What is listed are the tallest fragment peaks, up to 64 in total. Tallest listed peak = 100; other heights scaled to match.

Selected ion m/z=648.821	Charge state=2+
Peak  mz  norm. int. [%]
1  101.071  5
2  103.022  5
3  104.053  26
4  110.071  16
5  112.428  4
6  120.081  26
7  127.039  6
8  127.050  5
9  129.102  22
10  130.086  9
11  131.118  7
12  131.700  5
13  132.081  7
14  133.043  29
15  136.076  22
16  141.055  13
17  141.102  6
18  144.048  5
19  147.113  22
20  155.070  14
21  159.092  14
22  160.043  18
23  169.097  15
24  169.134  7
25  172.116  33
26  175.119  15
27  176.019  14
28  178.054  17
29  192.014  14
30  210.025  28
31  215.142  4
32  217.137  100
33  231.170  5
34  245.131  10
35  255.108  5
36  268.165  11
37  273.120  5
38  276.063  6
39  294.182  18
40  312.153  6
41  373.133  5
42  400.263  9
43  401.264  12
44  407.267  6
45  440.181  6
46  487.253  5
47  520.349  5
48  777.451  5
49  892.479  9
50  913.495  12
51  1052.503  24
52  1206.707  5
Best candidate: MLC[Carbamidomethyl]DEGALLFK
Reliability: confident
Not ruled out: none in contention
Mods: carbamidomethylation on C3
Elemental formula: C57H93N13O17S2
Monoisotopic mass: 1295.6254 Da
Intensity explained: 45%
Residues whose order the peaks leave open: M1-L2, E5-A7
Assignments: a2 217.137, Imm-C(cam) 133.043, Imm-M 104.053, Imm-F 120.081, y9 1052.503, y1-H2O 129.102, y1 147.113, y2 294.182, b2 245.131, y8 892.479, y1-NH3 130.086, y3 407.267, y7 777.451, y4 520.349, internal DEGA 373.133

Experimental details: Digestion protease: trypsin. Data acquired on Orbitrap Fusion. Fragment peaks have been charge-reduced to 1+ wherever their charge could be determined.